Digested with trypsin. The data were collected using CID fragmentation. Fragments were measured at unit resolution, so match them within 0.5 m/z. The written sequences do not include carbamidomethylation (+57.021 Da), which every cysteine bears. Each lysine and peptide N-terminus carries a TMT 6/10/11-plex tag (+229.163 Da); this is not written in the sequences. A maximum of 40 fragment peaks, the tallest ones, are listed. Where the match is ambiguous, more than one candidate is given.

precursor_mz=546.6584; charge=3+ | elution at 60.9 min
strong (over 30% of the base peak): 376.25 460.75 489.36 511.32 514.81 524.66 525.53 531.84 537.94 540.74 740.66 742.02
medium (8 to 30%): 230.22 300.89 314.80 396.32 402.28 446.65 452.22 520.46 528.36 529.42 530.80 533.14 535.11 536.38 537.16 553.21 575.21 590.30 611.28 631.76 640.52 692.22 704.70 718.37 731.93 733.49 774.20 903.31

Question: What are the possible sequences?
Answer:
* IREYEQTLK (99%)

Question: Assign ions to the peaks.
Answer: 314.80 (b3 2+) | 376.25 (y1) | 396.32 (b4 2+) | 460.75 (b5 2+) | 489.36 (y2) | 524.66 (b6 2+) | 540.74 (parent-H2O 3+) | 575.21 (b7 2+) | 590.30 (y3) | 611.28 (b3-NH3) | 631.76 (b8 2+) | 718.37 (y4)

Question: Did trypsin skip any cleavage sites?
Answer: 1 altogether: after R2.

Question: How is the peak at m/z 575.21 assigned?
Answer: The peak at m/z 575.21 is b7 2+: the first 7 residues (IREYEQT), charge 2+.

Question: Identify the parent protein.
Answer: Homeobox protein cut-like 1 (Cux1, P53564), residues 146 to 154.